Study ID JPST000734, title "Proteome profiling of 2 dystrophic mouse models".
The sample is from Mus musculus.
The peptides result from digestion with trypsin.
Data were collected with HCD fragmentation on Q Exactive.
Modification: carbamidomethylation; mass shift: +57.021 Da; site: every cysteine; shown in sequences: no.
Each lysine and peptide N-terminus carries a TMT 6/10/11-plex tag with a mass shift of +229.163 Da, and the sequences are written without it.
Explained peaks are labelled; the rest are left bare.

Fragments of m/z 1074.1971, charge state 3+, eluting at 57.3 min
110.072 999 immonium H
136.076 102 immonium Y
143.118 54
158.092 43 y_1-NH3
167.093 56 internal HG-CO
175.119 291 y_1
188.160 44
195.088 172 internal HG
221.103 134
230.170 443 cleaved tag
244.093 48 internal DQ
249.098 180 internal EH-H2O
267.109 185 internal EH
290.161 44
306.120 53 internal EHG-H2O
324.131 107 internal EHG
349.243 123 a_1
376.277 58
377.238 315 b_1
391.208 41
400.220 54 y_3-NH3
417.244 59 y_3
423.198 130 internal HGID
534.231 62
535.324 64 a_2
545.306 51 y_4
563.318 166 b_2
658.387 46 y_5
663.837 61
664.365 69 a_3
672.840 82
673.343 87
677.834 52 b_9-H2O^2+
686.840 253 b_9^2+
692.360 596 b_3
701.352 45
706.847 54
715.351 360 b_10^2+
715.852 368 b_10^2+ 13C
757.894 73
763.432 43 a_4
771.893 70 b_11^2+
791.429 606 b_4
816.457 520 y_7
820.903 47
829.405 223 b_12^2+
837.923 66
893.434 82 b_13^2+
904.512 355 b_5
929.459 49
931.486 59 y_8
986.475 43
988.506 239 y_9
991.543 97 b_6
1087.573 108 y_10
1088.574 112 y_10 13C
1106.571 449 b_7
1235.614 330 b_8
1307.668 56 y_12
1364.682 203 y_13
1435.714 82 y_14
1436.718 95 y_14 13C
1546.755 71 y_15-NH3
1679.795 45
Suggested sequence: FWEVISDEHGIDQAGGYVGDSALQLER
Match probability: 99%
Modifications: only the fixed ones
Molecular formula: C140[13C]4H215N36[15N]O47
Monoisotopic mass: 3219.5676 Da
Share of listed intensity explained: 89%
Bonds covered: 23 of 26
Protein match: Tubulin beta-6 chain (Tubb6, Q922F4)
Species: Mus musculus
Neutral mass: 3219.569 Da
Residues the ladder does not order: G16-Y17, S21-A22, L25-E26